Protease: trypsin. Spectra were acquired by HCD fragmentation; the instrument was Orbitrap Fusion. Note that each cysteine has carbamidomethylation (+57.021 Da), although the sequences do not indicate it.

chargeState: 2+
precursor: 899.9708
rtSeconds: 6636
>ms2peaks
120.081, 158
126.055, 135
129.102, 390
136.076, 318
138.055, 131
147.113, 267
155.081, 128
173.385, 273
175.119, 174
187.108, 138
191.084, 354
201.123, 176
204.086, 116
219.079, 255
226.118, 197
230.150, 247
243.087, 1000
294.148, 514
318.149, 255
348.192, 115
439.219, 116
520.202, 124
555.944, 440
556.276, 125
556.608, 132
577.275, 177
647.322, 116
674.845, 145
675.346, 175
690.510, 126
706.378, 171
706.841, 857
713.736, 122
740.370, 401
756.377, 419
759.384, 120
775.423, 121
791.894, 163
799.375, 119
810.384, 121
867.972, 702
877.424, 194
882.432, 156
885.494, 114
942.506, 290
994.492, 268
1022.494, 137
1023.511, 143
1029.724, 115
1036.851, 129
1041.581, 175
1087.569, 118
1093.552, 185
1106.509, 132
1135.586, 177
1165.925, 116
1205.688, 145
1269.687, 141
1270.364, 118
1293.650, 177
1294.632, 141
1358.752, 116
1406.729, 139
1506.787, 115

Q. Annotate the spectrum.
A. 147.113: y1+ +K, 294.148: y2+ +M[+15.9949], 706.378: y6+, 942.506: y8+ +HV, 1041.581: y9+ +V, 1269.687: y11+ +DI, 187.108: b2+ +VS, 994.492: b9+, 1093.552: b10+ +V, 1293.650: b12+ +AE, 647.322: b12++, 1406.729: b13+ +L, 129.102: y1-H2O+, 230.150: y2-CH4SO+, 1205.688: y11-CH4SO+, 867.972: precursor-CH4SO++

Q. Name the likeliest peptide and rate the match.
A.
1. VSSQQDIVHVAELVM[+15.9949]K [99%]

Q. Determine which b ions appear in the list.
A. b2, b9, b10, b12 and b13.

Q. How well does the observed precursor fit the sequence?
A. Error -1.4 ppm vs. calculated m/z 899.9720.

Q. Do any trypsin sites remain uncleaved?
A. No site was missed.

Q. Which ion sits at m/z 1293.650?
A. It is b12+ at m/z 1293.650: the first 12 residues (VSSQQDIVHVAE), charge 1+.